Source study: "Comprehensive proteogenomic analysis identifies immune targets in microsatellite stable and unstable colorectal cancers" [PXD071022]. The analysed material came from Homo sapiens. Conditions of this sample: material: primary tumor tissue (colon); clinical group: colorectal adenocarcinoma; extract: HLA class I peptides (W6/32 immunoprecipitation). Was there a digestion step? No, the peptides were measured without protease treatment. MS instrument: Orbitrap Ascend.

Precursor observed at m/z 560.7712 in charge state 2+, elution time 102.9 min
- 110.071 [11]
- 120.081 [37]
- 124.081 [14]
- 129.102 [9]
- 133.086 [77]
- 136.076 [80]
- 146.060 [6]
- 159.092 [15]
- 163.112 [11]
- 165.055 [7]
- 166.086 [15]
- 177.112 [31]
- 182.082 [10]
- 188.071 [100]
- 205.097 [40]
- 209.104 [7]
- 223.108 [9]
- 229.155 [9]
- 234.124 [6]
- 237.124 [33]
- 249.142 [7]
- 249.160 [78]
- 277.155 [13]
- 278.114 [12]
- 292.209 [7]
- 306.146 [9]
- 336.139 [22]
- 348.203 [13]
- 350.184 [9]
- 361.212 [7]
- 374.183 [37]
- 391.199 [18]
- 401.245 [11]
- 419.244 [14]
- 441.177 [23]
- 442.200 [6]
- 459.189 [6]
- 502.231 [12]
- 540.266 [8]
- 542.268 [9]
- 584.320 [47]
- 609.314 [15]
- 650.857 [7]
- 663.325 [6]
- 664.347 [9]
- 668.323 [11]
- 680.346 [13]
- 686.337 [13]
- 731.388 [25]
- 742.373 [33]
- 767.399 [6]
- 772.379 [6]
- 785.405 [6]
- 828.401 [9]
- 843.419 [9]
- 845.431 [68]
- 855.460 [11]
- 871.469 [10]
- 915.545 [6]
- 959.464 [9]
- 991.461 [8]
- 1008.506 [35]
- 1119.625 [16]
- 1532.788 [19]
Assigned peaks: 159.092 immonium W | 205.097 y1 | 336.139 y2 | 663.325 y5 | 668.323 b6-18 | 686.337 b6 | 767.399 b7-18 | 785.405 b7
Potential peptides:
  QTVEEVVMW | 0.90
Modifications: none; Chemical formula: C50H77N11O16S; Precursor mass error: +0.7 ppm; Matched intensity: 10%; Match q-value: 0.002